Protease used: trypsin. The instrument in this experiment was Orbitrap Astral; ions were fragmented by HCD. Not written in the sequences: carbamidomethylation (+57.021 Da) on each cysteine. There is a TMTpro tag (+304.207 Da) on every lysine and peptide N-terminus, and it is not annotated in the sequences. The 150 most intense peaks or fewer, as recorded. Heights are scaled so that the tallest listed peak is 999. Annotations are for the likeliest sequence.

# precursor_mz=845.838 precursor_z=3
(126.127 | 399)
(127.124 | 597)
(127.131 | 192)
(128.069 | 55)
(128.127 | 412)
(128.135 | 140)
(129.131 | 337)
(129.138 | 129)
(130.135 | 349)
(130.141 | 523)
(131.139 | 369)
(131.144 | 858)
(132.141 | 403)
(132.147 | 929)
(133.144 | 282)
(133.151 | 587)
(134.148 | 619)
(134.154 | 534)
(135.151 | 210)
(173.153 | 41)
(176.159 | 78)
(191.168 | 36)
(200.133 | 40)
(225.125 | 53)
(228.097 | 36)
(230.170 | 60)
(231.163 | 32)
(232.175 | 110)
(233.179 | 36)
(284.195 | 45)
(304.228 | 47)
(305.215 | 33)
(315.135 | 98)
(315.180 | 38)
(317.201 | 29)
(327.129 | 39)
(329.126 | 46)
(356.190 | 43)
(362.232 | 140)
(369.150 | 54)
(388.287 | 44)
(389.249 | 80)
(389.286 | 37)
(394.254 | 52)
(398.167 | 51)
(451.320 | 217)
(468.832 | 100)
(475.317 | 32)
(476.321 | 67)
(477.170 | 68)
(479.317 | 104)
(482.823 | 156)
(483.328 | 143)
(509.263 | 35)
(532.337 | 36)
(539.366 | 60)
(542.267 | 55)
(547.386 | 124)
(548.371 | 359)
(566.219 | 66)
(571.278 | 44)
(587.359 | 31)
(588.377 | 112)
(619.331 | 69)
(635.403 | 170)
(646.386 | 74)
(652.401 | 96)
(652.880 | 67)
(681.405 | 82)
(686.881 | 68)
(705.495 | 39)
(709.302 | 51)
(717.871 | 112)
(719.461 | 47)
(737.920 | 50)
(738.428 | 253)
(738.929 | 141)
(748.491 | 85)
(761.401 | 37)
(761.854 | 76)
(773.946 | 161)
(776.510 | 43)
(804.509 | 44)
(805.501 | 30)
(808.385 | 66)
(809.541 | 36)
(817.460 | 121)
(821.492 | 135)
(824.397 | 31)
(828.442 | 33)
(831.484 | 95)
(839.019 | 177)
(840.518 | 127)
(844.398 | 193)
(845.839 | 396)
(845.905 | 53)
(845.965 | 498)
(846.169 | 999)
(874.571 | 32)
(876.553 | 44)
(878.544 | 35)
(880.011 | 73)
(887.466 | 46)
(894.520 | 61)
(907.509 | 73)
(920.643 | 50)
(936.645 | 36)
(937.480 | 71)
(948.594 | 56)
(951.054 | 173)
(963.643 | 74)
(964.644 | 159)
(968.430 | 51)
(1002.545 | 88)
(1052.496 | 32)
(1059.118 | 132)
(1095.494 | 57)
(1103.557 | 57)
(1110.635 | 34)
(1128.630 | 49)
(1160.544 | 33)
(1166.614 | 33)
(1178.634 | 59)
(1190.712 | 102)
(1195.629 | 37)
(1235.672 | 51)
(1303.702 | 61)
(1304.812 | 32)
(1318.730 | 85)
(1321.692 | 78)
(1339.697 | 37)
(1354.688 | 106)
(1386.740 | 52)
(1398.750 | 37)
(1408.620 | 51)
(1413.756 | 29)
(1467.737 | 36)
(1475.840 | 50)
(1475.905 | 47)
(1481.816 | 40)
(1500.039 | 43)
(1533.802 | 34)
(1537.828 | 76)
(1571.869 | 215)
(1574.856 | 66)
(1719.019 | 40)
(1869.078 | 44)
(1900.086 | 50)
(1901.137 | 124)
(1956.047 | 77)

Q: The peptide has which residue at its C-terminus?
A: Lysine, K.

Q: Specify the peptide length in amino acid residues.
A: Residue count: 17.

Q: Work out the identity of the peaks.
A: 451.32 y1 +K, 548.37 y2 +P, 635.40 y3 +S, 748.49 y4 +L, 876.55 y5 +Q, 737.92 y12++, 1571.87 y13 +P, 362.23 b1 +G, 475.32 b2 +L, 532.34 b3 +G, 964.64 b4 +K, 482.82 b4++, 588.38 b7++ +PGG, 652.40 b8++ +Q, 1475.84 b10 +GD, 738.43 b10++, 773.95 b11++ +A, 894.52 b13++ +IQ, 1901.14 b14 +L, 951.05 b14++, 821.49 b12-H2O++, 936.65 a4, 845.84 parent+++, 305.22 tag ion, 126.13 reporter, 127.12 reporter, 127.13 reporter, 128.13 reporter, 128.14 reporter, 129.13 reporter, 129.14 reporter, 130.14 reporter, 130.14 reporter, 131.14 reporter, 131.14 reporter, 132.14 reporter, 132.15 reporter, 133.14 reporter, 133.15 reporter, 134.15 reporter, 134.15 reporter, 135.15 reporter, 483.33 b4++ isotope, 738.93 b10++ isotope, 846.17 parent+++ isotope

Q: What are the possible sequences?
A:
1) GLGKPGGQGDAIQLSPK (secure, 99%)

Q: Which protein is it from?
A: Rho guanine nucleotide exchange factor 16 (ARHGEF16, Q5VV41), residues 160 to 176.